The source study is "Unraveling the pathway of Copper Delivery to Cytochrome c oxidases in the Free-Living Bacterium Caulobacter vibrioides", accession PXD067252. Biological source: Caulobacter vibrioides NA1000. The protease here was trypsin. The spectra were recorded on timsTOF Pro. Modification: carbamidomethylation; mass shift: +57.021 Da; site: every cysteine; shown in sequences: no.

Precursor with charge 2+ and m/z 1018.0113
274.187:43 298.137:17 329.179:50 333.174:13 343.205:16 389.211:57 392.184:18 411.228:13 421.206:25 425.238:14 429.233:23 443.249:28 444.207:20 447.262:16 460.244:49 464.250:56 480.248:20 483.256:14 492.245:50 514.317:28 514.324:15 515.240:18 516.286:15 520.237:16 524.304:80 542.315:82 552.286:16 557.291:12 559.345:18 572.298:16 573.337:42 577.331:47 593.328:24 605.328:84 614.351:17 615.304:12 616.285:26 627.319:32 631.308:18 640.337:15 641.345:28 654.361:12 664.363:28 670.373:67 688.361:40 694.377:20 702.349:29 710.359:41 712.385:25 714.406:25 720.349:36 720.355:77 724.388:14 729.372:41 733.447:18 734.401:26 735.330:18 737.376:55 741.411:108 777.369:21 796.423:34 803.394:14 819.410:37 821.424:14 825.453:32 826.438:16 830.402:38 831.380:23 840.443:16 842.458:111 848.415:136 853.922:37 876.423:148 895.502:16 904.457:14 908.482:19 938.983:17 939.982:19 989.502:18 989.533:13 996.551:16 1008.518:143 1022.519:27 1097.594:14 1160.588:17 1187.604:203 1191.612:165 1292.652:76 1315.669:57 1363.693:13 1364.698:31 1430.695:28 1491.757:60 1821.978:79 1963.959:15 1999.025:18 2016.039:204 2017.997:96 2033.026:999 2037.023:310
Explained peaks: 274.187 y2, 389.211 y3, 460.244 y4, 573.337 y5, 688.361 y6, 819.410 y7, 876.423 y8, 989.502 y9, 1187.604 y11, 1315.669 y12, 1430.695 y13, 853.922 y15++, 938.983 y17++, 1963.959 y18, 329.179 b4, 492.245 b5, 605.328 b6, 720.355 b7, 848.415 b8, 702.349 b7-H2O, 830.402 b8-H2O, 831.380 b8-NH3, 464.250 a5, 577.331 a6, 392.184 YLD internal, 421.206 SGLY internal, 447.262 GLYL internal, 520.237 YLDQ internal
Best hit: ASGLYLDQPTLGMDLADVR, 99%
Mods: none
Calculated mass: 2034.0092 Da
Intensity explained: 28%
Bond coverage: 15 of 18
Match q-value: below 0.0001
Protein: Cell division protein FtsQ (ftsQ, B8H082)
Probably mixed in: LLDTVQATPADTAAALFGEK, charge 2, m/z 1016.53; its peaks: 333.174 y3, 443.249 b4, 480.248 y4, 542.315 b5, 593.328 y5, 664.363 y6, 670.373 b6, 741.411 b7, 842.458 b8, 1022.519 y10